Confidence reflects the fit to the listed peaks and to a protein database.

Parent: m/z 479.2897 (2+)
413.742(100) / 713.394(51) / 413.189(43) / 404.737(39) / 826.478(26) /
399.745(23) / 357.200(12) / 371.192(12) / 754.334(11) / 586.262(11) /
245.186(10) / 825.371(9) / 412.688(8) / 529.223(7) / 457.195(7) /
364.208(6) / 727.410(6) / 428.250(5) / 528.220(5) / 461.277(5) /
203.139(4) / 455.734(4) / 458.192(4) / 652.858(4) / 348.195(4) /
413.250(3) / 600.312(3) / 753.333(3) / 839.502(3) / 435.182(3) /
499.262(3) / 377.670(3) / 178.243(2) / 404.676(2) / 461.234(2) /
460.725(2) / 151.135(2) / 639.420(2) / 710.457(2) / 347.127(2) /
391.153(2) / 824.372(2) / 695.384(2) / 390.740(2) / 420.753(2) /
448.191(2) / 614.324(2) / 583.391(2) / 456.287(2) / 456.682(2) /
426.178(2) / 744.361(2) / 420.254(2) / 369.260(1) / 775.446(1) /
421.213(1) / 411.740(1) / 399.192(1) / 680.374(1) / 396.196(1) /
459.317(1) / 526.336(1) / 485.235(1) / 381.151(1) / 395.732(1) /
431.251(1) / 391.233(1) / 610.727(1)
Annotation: y2 = 245.186; b7-H2O^2+ = 348.195; b7^2+ = 357.200; b8-H2O^2+ = 404.737; b8^2+ = 413.742; y8-H2O^2+ = 420.753; y4 = 459.317; b5 = 499.262; b6 = 600.312; b7-H2O = 695.384; b7 = 713.394; b8 = 826.478
Putative IDs:
1. VRDGATLIL | 95%
Modifications: none; Molecular formula: C42H76N12O13; Error: -0.7 ppm; Explained intensity: 51%; Backbone bonds with an ion: 4 of 8; Taxon: Homo sapiens; Observed mass: 956.565 Da; Order taken from the database: V1-A5

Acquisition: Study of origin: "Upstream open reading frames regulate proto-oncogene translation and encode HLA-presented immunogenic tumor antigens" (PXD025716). Species: Homo sapiens. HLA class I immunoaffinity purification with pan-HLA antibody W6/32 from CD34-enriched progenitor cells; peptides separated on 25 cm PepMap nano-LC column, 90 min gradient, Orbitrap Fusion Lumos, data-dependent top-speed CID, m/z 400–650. Experimental condition: material: CD34-enriched hematopoietic progenitor cells from mobilized blood; clinical group: benign (no hematological malignancy); extract: HLA class I peptides (W6/32 immunoaffinity); method: nano-LC-MS/MS, Orbitrap Fusion Lumos, CID, positive. Protease treatment was omitted before the peptides were measured. Fragmentation mode: CID.